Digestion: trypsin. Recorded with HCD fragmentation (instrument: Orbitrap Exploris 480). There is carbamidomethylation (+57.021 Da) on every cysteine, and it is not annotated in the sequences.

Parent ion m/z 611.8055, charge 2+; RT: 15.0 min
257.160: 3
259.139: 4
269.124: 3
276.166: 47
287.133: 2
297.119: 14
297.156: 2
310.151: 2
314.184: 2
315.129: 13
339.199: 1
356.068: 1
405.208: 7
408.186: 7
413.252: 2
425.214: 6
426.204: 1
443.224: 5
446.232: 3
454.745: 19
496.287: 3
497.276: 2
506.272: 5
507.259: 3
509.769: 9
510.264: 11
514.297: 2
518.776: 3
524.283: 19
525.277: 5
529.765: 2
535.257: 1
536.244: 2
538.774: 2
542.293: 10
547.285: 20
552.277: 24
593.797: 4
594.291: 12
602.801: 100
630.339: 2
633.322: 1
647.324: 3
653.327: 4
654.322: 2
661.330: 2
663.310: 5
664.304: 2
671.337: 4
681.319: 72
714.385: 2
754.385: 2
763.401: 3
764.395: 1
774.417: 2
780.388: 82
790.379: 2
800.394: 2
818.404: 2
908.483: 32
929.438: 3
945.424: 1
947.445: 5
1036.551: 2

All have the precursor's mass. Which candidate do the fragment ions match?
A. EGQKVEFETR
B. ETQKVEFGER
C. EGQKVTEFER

(A)
For the b and y ions, the match counts are 16 for A, 1 for B and 10 for C.

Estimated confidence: almost certain
Peak annotations: 257.16: int QK; 259.14: y2-NH3; 276.17: y2; 287.13: a3; 297.12: b3-H2O; 314.18: int GQK; 315.13: b3; 405.21: y3; 413.25: int GQKV; 425.21: b4-H2O; 443.22: b4; 446.23: y7-NH3 2+; 454.75: y7 2+; 509.77: y8-H2O 2+; 510.26: y8-NH3 2+; 514.30: a5; 518.78: y8 2+; 524.28: b5-H2O; 538.77: y9-NH3 2+; 542.29: b5; 547.29: y9 2+; 552.28: y4; 602.80: precursor-H2O 2+; 653.33: b6-H2O; 663.31: y5-H2O; 671.34: b6; 681.32: y5; 780.39: y6; 800.39: b7-H2O; 818.40: b7; 908.48: y7; 929.44: b8-H2O; 947.45: b8; 1036.55: y8